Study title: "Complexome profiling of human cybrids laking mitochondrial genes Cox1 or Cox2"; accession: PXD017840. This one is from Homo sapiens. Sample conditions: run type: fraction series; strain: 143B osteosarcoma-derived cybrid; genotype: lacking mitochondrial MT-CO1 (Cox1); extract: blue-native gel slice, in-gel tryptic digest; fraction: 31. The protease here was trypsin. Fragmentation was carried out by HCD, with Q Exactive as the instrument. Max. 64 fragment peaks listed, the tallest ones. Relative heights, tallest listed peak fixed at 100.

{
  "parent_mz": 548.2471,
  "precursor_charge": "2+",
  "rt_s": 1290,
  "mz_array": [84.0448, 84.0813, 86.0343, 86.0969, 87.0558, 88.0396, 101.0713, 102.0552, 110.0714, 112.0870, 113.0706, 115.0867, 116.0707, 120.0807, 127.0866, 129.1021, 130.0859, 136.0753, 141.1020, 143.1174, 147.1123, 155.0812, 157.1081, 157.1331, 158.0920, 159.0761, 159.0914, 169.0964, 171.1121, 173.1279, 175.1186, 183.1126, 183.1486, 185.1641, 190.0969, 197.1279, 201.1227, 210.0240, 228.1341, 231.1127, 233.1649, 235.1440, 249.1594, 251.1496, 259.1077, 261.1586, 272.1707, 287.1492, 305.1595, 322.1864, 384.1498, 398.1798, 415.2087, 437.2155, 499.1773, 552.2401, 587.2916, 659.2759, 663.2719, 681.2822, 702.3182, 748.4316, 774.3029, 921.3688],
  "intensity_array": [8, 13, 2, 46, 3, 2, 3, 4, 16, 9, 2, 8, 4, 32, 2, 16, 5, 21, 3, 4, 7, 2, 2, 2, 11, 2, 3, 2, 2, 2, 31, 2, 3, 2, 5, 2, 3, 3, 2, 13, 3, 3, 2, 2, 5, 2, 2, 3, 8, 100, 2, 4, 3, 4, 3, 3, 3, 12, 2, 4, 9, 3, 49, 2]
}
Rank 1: [Gln->pyro-Glu]-QFREDDFR (very high, 99%)
Theoretical neutral mass: 1094.4781 Da; Precursor mass error: +1.4 ppm; Share of listed intensity explained: 58%; Protein: Serine hydroxymethyltransferase, mitochondrial (SHMT2, P34897); Residues: 435-442; Precursor neutral mass: 1094.480 Da; Residues whose order the peaks leave open: Q1-F2
Annotation: 322.1864 [y2] | 774.3029 [b6] | 120.0807 [imm. F] | 175.1186 [y1] | 231.1127 [a2] | 659.2759 [b5] | 158.0920 [y1-NH3] | 112.0870 [imm. R-NH3] | 84.0448 [a1] | 305.1595 [y2-NH3] | 259.1077 [b2] | 437.2155 [y3] | 681.2822 [y5] | 102.0552 [imm. E] | 398.1798 [b3-NH3] | 552.2401 [y4] | 101.0713 [imm. Q] | 415.2087 [b3] | 663.2719 [y5-H2O] | 921.3688 [b7] | 88.0396 [imm. D] | 157.1081 [y1-H2O]